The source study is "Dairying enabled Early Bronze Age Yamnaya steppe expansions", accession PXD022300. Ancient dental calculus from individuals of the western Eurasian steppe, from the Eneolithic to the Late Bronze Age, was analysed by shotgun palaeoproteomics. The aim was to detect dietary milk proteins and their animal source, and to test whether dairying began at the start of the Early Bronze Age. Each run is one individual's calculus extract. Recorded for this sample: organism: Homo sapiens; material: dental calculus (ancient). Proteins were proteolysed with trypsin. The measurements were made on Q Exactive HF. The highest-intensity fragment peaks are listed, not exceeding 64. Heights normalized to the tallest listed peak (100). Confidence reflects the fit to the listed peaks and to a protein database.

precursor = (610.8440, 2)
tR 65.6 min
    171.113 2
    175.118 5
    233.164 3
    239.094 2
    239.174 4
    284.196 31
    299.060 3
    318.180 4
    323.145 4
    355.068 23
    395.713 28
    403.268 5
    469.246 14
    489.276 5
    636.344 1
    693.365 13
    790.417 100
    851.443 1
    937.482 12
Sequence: LGIFPGFGGTVR
P(correct): 99%
PTMs: none
Calculated mass: 1219.6713 Da
Explained intensity: 83%
Bonds covered: 7 of 11
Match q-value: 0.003
Residues the ladder does not order: L1-G2, G8-V11
Marked peaks: y8 790.42 | b3 284.20 | y8++ 395.71 | y9++ 469.25 | y7 693.37 | y9 937.48 | y1 175.12 | y5 489.28 | GIF internal 318.18 | b2 171.11 | y6 636.34